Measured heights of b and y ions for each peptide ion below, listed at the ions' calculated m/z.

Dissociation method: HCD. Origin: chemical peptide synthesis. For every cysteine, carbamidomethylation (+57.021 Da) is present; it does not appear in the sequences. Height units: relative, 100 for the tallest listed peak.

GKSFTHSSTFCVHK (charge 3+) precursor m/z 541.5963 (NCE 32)
147.113 <34> "y1"
186.124 <45> "b2"
273.156 <11> "b3"
284.172 <17> "y2"
329.669 <14> "b6²⁺"
345.673 <5> "y5²⁺"
373.185 <11> "b7²⁺"
383.240 <5> "y3"
521.272 <11> "b5"
540.759 <6> "b10²⁺"
543.271 <16> "y4"
551.759 <23> "y9²⁺"
602.282 <16> "y10²⁺"
658.331 <9> "b6"
670.309 <6> "b12²⁺"
675.817 <17> "y11²⁺"
690.339 <17> "y5"
719.333 <100> "y12²⁺"
738.838 <5> "b13²⁺"
791.387 <14> "y6"
878.419 <19> "y7"
965.451 <26> "y8"

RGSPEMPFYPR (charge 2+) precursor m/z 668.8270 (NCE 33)
175.119 <84> "y1"
272.172 <58> "y2"
301.162 <18> "b3"
378.179 <40> "b7²⁺"
435.235 <9> "y3"
527.257 <71> "b5"
533.245 <11> "b9²⁺"
658.298 <87> "b6"
679.356 <57> "y5"
810.397 <79> "y6"
902.419 <99> "b8"
939.439 <11> "y7"
1036.492 <68> "y8"
1065.482 <100> "b9"
1123.524 <30> "y9"
1162.535 <19> "b10"
1180.546 <92> "y10"

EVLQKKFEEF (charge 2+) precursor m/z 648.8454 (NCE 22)
166.086 <12> "y1"
229.118 <43> "b2"
295.129 <12> "y2"
342.202 <12> "b3"
424.171 <5> "y3"
437.263 <1> "b7²⁺"
470.261 <9> "b4"
478.248 <6> "y7²⁺"
501.785 <9> "b8²⁺"
534.790 <100> "y8²⁺"
566.306 <86> "b9²⁺"
571.240 <7> "y4"
584.324 <33> "y9²⁺"
598.356 <3> "b5"
699.335 <20> "y5"
726.451 <9> "b6"
827.430 <24> "y6"
873.519 <8> "b7"
955.488 <19> "y7"
1002.562 <17> "b8"
1068.572 <22> "y8"
1131.604 <2> "b9"

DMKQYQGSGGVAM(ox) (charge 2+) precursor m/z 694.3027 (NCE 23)
166.053 <68> "y1"
237.090 <100> "y2"
247.075 <1> "b2"
336.159 <6> "y3"
375.170 <6> "b3"
393.180 <7> "y4"
450.202 <18> "y5"
503.228 <10> "b4"
526.727 <5> "b10²⁺"
537.234 <8> "y6"
571.269 <8> "y11²⁺"
576.261 <11> "b11²⁺"
594.255 <46> "y7"
611.780 <8> "b12²⁺"
636.789 <3> "y12²⁺"
666.292 <18> "b5"
722.314 <15> "y8"
794.350 <30> "b6"
851.372 <6> "b7"
885.377 <9> "y9"
938.404 <11> "b8"
995.425 <5> "b9"
1013.436 <7> "y10"
1052.447 <9> "b10"
1151.515 <39> "b11"
1222.552 <29> "b12"

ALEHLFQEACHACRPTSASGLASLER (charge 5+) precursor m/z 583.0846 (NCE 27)
175.119 <23> "y1"
185.128 <24> "b2"
288.161 <10> "y5²⁺"
304.162 <29> "y2"
417.246 <23> "y3"
504.278 <81> "y4"
571.621 <8> "y16³⁺"
575.315 <46> "y5"
648.644 <8> "y18³⁺"
691.658 <38> "y19³⁺"
722.998 <18> "b19³⁺"
734.344 <22> "y20³⁺"
742.006 <100> "b20³⁺"
752.880 <10> "y14²⁺"
779.700 <28> "b21³⁺"
783.367 <36> "y21³⁺"
803.379 <15> "b22³⁺"
821.062 <17> "y22³⁺"
832.390 <9> "b23³⁺"
936.944 <7> "y17²⁺"
1112.505 <21> "b20²⁺"

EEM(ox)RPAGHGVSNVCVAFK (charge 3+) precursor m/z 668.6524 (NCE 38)
147.113 <100> "y1"
294.181 <58> "y2"
365.218 <33> "y3"
462.703 <27> "b8²⁺"
464.287 <24> "y4"
491.214 <49> "b9²⁺"
540.748 <16> "b10²⁺"
562.229 <8> "b4"
584.264 <12> "b11²⁺"
624.317 <29> "y5"
641.286 <86> "b12²⁺"
690.820 <38> "b13²⁺"
730.319 <15> "b6"
770.835 <10> "b14²⁺"
787.340 <39> "b7"
924.461 <41> "y8"
981.421 <10> "b9"
1080.551 <23> "y10"

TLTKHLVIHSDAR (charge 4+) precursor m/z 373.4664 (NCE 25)
175.119 <2> "y1"
215.139 <11> "b2"
224.611 <4> "y4²⁺"
246.156 <41> "y2"
291.174 <1> "b5²⁺"
293.141 <16> "y5²⁺"
304.175 <1> "y8³⁺"
316.187 <1> "b3"
348.550 <3> "b9³⁺"
349.683 <11> "y6²⁺"
349.861 <15> "y9³⁺"
361.183 <8> "y3"
392.560 <8> "y10³⁺"
397.250 <1> "b7²⁺"
399.217 <9> "y7²⁺"
415.903 <1> "b11³⁺"
426.242 <100> "y11³⁺"
444.282 <1> "b4"
448.215 <28> "y4"
455.759 <17> "y8²⁺"
463.937 <35> "y12³⁺"
522.322 <1> "b9²⁺"
524.288 <56> "y9²⁺"
581.341 <1> "b5"
585.274 <17> "y5"
588.336 <5> "y10²⁺"
638.860 <3> "y11²⁺"
694.425 <1> "b6"
698.358 <9> "y6"
793.493 <1> "b7"
797.426 <11> "y7"
906.577 <1> "b8"
910.510 <4> "y8"

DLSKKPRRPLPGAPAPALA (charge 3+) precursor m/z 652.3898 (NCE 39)
203.139 <27> "y2"
229.118 <6> "b2"
316.150 <2> "b3"
371.229 <5> "y4"
673.407 <6> "b12²⁺"
708.925 <38> "b13²⁺"
757.452 <13> "b14²⁺"
792.970 <100> "b15²⁺"
820.510 <3> "y16²⁺"
841.497 <12> "b16²⁺"
864.026 <32> "y17²⁺"
877.015 <53> "b17²⁺"
877.514 <53> "y10"

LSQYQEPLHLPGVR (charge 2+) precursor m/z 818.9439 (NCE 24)
175.119 <17> "y1"
201.123 <2> "b2"
329.182 <13> "b3"
331.209 <3> "y3"
428.262 <100> "y4"
492.245 <7> "b4"
541.346 <34> "y5"
573.325 <3> "y10²⁺"
620.304 <8> "b5"
654.857 <15> "y11²⁺"
678.405 <14> "y6"
718.886 <24> "y12²⁺"
749.346 <18> "b6"
762.402 <22> "y13²⁺"
888.541 <96> "y8"
959.483 <9> "b8"
1017.584 <25> "y9"
1096.542 <26> "b9"
1145.643 <26> "y10"
1209.626 <47> "b10"
1308.706 <17> "y11"
1462.769 <5> "b13"